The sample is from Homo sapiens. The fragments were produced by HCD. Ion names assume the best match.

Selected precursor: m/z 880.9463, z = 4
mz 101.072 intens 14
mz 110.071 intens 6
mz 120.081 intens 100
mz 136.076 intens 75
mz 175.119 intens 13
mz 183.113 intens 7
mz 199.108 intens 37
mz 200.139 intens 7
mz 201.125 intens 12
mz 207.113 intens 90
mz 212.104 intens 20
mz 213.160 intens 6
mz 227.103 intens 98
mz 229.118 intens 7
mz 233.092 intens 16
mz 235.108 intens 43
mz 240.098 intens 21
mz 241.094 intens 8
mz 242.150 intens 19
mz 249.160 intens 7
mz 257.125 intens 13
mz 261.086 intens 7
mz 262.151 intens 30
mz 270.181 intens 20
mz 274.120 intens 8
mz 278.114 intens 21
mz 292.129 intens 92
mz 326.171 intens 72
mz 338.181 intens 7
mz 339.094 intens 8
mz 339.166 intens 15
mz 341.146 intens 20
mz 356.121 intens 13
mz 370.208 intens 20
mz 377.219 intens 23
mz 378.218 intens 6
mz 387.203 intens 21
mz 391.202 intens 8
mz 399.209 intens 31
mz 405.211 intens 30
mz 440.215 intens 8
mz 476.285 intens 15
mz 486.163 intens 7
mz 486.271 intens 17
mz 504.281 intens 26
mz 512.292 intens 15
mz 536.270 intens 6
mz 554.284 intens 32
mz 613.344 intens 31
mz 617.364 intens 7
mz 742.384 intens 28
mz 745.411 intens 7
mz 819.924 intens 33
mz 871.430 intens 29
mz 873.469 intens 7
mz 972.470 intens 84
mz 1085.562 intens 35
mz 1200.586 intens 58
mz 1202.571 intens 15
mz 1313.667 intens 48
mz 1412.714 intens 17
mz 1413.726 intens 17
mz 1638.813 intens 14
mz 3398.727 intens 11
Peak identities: y1 175.119 | y2 262.151 | y3 399.209 | y4 512.292 | y5 613.344 | y6 742.384 | y7 871.430 | y8 972.470 | y9 1085.562 | y10 1200.586 | y11 1313.667 | y12 1412.714 | y14 1638.813 | y14++ 819.924 | b2 235.108 | b3 292.129 | b4 405.211 | b5 504.281 | b6 617.364 | b7 745.411 | b8 873.469 | b3-H2O 274.120 | b4-H2O 387.203 | b5-H2O 486.271 | a2 207.113 | a4 377.219 | a5 476.285 | int(SI-H2O) 183.113 | int(PE-CO) 199.108 | int(SI) 201.125 | int(NP) 212.104 | int(LV) 213.160 | int(PE) 227.103 | int(EV) 229.118 | int(IQ) 242.150 | int(QQ) 257.125 | int(GLV) 270.181 | int(YN) 278.114 | int(PEV) 326.171 | int(LHS) 338.181 | int(NPE) 341.146 | int(IQQ) 370.208 | int(NPEV) 440.215 | int(PEVLD) 554.284 | imm Q 101.072 | imm H 110.071 | imm F 120.081 | imm Y 136.076 | y12 isotope 1413.726
Proposed sequence: SFGLVIQQVFDNGSIYNPEVLDITEETLHSR
Estimated confidence: confident
Other contenders: none close
Modifications: none | Molecular formula: C157H242N40O52 | Calculated monoisotopic mass: 3519.7522 Da | Backbone bonds with an ion: 20 of 30 | Protein: Large ribosomal subunit protein uL10 (RPLP0, P05388) | Organism: Homo sapiens